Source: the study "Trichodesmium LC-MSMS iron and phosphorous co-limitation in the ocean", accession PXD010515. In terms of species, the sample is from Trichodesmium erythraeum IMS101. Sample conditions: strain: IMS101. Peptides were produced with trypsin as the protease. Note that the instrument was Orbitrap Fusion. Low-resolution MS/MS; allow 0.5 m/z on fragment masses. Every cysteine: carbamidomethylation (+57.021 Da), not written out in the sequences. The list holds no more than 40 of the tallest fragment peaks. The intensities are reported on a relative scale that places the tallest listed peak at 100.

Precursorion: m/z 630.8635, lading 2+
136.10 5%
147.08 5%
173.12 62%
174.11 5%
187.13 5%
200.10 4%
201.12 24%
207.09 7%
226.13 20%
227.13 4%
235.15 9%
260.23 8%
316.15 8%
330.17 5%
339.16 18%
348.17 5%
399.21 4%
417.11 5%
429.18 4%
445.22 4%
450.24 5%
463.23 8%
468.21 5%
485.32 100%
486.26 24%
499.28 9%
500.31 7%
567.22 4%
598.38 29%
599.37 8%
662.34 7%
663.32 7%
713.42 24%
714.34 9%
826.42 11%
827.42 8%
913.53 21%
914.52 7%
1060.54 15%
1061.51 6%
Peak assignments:
147.08: y1
173.12: a2
201.12: b2
260.23: y2
330.17: b3-H2O
348.17: b3
417.11: b4-H2O
468.21: y4-NH3
485.32: y4
486.26: y4 13C
598.38: y5
599.37: y5 13C
663.32: b6
713.42: y6
714.34: y6 13C
826.42: y7
827.42: y7 13C
913.53: y8
914.52: y8 13C
1060.54: y9
1061.51: y9 13C
Possible peptides:
- SIFSLDIPQLK (0.99)
Mods: none
Molecular formula: C59H97N13O17
Monoisotopic mass: 1259.7125 Da
Error: -0.1 ppm
Intensity explained: 73%
Source protein: S-layer-like region (Tery_1054, Q116Z9)
Protein positions: 71-81
Organism: Trichodesmium erythraeum
Residues whose order the peaks leave open: S1-I2, P8-Q9